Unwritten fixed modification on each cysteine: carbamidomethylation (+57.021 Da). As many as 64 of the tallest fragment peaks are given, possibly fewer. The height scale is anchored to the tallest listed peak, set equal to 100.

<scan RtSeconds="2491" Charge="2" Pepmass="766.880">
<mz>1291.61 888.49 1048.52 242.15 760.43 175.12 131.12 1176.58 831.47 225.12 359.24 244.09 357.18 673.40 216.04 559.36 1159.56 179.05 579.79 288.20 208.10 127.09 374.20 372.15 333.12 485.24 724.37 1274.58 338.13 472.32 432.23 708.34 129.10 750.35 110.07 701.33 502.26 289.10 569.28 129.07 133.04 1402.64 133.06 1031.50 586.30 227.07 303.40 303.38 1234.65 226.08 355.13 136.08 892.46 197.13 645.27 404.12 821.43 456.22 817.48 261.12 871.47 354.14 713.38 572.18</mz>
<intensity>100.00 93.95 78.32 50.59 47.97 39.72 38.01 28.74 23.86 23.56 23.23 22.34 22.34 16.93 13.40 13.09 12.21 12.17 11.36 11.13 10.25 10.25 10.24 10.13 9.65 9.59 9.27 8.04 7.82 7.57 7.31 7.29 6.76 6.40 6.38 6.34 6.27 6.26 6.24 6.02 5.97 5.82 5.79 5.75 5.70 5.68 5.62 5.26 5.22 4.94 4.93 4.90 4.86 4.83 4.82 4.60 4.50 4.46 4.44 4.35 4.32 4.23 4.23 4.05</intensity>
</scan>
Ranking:
1. LQDQCGASNSLAIR, confident
Mods: only the fixed ones; Chemical formula: C61H105N21O23S; Calculated monoisotopic mass: 1531.7413 Da; Intensity explained: 73%; Bonds covered: 12 of 13; Specificity: one end was not made by the enzyme; Order not fixed by the main ion series: L1-Q2
Fragment annotation:
| m/z | ion |
|---|---|
| 175.12 | y1 |
| 288.20 | y2 |
| 359.24 | y3 |
| 472.32 | y4 |
| 559.36 | y5 |
| 673.40 | y6 |
| 760.43 | y7 |
| 831.47 | y8 |
| 888.49 | y9 |
| 1048.52 | y10 |
| 1176.58 | y11 |
| 1291.61 | y12 |
| 242.15 | b2 |
| 357.18 | b3 |
| 485.24 | b4 |
| 645.27 | b5 |
| 871.47 | y9-17 |
| 1031.50 | y10-17 |
| 1159.56 | y11-17 |
| 579.79 | y11-18^2 |
| 1274.58 | y12-17 |
| 1402.64 | y13-17 |
| 701.33 | y13-18^2 |
| 225.12 | b2-17 |
| 129.07 | int(GA) |
| 244.09 | int(QD) |
| 289.10 | int(QC) |
| 372.15 | int(QDQ) |
| 404.12 | int(DQC) |
| 133.04 | C(cam) immonium |

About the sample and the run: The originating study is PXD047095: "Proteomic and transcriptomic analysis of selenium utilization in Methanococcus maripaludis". The sample under study is from Methanococcus maripaludis. Sample conditions: strain: JJ (DSM 2067); genome: CP026606; material: cells; medium: McSe medium. The proteins underwent trypsin digestion. Precursors were fragmented using HCD; instrument: Q Exactive.